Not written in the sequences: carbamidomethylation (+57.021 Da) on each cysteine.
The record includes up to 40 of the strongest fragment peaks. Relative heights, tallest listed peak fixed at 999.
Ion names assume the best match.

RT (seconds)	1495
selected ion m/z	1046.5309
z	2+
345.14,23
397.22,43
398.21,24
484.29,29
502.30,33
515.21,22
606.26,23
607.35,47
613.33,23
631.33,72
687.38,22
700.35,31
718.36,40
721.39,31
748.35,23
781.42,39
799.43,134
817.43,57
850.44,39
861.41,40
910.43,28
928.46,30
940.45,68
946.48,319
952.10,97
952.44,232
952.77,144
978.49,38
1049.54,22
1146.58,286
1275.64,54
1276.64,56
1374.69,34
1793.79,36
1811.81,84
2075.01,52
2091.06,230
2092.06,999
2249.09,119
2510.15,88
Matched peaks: 607.35 [y5]; 721.39 [y6 +N]; 850.44 [y7 +E]; 978.49 [y8 +Q]; 1049.54 [y9 +A]; 1146.58 [y10 +P]; 1275.64 [y11 +E]; 1374.69 [y12 +V]; 940.45 [y17²⁺]; 631.33 [b6]; 718.36 [b7 +S]; 817.43 [b8 +V]; 946.48 [b9 +E]; 484.29 [b5-H2O]; 613.33 [b6-H2O]; 700.35 [b7-H2O]; 799.43 [b8-H2O]; 928.46 [b9-H2O]; 2092.06 [prec]; 1276.64 [y11 isotope]
What it could be:
1. VITTSESVEPAQENPLYSK	almost certain, 99%
Modifications: none | Chemical formula: C91H146N22O34 | Calculated mass: 2091.0372 Da | Error: +4.8 ppm | Explained intensity: 63% | Bond coverage: 10 of 18 | Order not fixed by the main ion series: V1-I2, T3-E6, P15-K19

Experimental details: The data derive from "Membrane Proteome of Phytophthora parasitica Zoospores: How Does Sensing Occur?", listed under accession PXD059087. The sample was obtained from Phytophthora nicotianae. Conditions of this sample: material: zoospore flagella membrane fraction; time: zoospore stage; medium: V8 liquid medium, then 2% water agar for 7 days, zoospores released in water; extract: membrane-enriched (Mem-PER), SDS-PAGE gel band in-gel tryptic digest. The digestion used trypsin. Analysis was carried out on timsTOF Pro.